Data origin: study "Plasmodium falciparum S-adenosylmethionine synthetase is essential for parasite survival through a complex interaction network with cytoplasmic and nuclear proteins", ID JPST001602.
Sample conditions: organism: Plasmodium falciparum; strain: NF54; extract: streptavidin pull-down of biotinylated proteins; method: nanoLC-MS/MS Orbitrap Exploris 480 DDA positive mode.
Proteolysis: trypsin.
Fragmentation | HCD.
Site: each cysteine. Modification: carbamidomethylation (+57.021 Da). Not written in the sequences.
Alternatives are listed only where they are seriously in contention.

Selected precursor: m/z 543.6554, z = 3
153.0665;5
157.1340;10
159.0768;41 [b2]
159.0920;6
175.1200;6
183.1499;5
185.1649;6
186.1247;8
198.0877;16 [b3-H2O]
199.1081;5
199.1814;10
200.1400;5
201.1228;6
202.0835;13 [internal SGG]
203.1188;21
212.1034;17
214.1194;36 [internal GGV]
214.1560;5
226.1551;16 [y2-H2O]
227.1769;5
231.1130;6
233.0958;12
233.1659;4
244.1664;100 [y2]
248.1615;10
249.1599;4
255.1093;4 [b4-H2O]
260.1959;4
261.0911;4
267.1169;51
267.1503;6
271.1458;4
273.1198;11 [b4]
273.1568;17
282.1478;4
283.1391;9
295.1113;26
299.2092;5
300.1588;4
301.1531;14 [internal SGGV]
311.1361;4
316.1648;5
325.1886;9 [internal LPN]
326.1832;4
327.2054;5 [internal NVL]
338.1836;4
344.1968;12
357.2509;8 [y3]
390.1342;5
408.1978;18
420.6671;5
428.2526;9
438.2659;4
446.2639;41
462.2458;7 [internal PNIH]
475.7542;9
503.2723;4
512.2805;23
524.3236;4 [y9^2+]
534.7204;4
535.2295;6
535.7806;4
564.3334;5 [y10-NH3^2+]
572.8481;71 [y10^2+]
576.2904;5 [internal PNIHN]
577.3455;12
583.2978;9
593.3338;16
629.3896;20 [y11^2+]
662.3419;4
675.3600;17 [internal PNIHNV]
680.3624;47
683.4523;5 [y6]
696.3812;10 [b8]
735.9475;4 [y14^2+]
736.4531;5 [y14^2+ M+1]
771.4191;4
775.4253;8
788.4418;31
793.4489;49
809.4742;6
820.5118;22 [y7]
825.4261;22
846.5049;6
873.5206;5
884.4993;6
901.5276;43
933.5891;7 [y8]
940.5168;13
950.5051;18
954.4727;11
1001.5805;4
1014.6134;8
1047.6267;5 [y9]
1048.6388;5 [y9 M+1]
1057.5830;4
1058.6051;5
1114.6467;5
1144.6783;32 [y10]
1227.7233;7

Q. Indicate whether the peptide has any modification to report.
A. No, there is none to report.

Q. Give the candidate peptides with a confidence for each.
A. {"ASGGVLPNIHNVLLPK": "almost certain, 99%"}

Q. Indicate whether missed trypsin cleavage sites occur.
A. Count: 0.